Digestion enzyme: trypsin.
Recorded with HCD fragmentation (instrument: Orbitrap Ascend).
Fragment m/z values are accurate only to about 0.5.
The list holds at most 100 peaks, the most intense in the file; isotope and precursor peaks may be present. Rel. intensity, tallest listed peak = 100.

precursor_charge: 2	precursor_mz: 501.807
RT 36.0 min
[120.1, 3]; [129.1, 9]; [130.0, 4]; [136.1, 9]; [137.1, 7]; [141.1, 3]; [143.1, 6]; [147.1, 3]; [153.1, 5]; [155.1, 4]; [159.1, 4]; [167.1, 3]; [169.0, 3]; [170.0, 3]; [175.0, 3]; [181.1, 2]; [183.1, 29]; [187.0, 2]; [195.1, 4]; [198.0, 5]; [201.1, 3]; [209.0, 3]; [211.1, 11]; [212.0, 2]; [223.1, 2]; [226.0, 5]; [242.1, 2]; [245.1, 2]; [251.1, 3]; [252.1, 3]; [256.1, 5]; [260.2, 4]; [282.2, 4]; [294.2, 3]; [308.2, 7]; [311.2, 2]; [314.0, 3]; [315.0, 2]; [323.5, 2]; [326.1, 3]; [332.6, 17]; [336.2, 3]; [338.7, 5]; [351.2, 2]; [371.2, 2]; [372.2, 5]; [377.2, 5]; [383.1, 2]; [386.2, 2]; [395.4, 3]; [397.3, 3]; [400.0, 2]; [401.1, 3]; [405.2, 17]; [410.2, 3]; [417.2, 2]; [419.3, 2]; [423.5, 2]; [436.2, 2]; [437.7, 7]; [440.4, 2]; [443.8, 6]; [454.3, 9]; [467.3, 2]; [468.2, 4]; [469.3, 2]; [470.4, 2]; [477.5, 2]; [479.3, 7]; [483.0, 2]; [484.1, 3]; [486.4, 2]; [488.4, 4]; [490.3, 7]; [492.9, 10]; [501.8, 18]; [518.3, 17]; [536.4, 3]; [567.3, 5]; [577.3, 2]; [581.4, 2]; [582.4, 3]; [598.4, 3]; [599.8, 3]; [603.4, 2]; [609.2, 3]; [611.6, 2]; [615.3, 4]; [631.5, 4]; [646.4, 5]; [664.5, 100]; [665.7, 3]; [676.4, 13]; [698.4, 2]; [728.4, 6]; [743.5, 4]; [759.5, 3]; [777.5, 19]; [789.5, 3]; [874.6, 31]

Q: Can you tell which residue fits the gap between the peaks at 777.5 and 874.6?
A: They sit 97.1 apart, and that matches proline (P) (residue mass 97.1).

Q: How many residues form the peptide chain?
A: A total of 9 residues.

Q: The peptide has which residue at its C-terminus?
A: Lysine [K].

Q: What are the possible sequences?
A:
* (+57.02)-APLPLGHIK - 0.85

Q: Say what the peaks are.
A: 129.1: b1; 147.1: y1; 260.2: y2; 332.6: y6++; 397.3: y3; 454.3: y4; 492.9: precursor-H2O++; 664.5: y6; 665.7: y6 isotope; 743.5: b7; 777.5: y7; 874.6: y8

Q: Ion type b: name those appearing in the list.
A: b1 and b7.